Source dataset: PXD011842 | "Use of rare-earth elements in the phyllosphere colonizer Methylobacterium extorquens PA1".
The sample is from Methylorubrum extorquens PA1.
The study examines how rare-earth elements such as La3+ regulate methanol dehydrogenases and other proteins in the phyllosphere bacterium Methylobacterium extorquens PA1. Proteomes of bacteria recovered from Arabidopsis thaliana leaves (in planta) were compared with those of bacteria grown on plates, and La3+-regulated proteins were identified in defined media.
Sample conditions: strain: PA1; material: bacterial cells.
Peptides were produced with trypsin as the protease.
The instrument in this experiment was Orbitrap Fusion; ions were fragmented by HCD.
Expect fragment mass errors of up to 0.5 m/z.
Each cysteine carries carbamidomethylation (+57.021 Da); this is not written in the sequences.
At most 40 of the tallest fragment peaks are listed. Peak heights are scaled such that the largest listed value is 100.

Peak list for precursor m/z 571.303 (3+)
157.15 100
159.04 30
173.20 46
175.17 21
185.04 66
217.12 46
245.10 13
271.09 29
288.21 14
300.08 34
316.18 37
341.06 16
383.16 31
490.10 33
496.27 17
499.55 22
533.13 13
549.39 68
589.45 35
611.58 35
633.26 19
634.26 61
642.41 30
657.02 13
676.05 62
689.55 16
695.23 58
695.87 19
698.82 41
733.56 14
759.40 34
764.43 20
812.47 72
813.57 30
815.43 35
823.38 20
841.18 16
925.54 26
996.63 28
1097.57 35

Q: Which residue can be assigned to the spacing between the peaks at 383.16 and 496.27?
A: The interval measures 113.11 and matches leucine or isoleucine (L/I), residue mass 113.08.

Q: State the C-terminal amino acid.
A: Arginine, written R.

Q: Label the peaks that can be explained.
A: y1 +R 175.17; y3 +AH 383.16; y4 +I 496.27; y5 +D 611.58; y7 +NS 812.47; y8 +L 925.54; y9 +A 996.63; y10 +T 1097.57; y10^2 549.39; y11^2 +W 642.41; y12^2 +L 698.82; y13^2 +M 764.43; b2 +AL 185.04; b3 +M 316.18; a3 288.21; a2 or y1-H2O 157.15; immonium W 159.04; y7 isotope 813.57

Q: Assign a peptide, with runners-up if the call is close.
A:
- ALMLWTALNSDIAHR, 99%

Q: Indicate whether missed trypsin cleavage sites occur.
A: There are none.

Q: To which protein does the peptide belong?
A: 3-methylmercaptopropionyl-CoA dehydrogenase (KEC54_17895, A0AAX3WA21), residues 362 to 376; number of other genes with the same peptide: 2.

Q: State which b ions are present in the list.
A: b2 and b3.